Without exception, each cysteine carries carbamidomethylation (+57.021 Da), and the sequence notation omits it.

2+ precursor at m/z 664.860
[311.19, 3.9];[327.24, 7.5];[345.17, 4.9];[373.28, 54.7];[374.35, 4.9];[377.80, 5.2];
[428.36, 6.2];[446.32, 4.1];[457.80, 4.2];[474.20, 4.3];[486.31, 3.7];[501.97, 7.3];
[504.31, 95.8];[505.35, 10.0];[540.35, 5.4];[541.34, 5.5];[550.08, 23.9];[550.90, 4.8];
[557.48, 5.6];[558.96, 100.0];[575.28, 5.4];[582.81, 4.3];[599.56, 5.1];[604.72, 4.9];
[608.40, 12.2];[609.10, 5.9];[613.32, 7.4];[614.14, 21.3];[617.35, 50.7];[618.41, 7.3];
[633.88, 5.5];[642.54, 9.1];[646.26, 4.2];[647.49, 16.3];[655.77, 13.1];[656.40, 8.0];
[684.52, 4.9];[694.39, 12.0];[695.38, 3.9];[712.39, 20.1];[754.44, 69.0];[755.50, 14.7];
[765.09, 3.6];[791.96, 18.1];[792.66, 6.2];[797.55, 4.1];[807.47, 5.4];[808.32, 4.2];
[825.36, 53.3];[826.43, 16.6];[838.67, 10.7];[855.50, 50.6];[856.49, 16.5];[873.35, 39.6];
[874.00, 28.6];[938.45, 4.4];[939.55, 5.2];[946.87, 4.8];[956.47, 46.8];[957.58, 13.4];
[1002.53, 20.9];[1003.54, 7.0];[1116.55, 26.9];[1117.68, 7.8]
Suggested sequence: LVNFTHIMPTR [uncertain]; else LVNFTHLMPTR [uncertain]
Neutral mass: 1327.705 Da
Assignments for the first candidate:
y9 2+	558.96
y4	504.31
y6	754.44
y3	373.28
b7	825.36
y5	617.35
y7	855.50
b8	956.47
y9	1116.55
y8	1002.53
b6	712.39
b7 iso1	826.43
y7 iso1	856.49
y6 iso1	755.50
b8 iso1	957.58
p-H2O 2+	655.77
y10 2+	608.40
b6-H2O	694.39
y4 iso1	505.35
y9 iso1	1117.68
b3	327.24
y5 iso1	618.41
y8 2+	501.97
y8 iso1	1003.54
y7 2+	428.36
b5	575.28
b7-H2O	807.47
b8-NH3	939.55
y6 2+	377.80
y3 iso1	374.35
b8-H2O	938.45
b4	474.20
a4	446.32
y4-H2O	486.31

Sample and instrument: Organism: Oryza sativa. Conditions of this sample: material: undifferentiated cultured cells; extract: tryptic digest. The peptides result from digestion with trypsin. The peptides were measured on LTQ Orbitrap. Fragment m/z values are accurate only to about 0.5.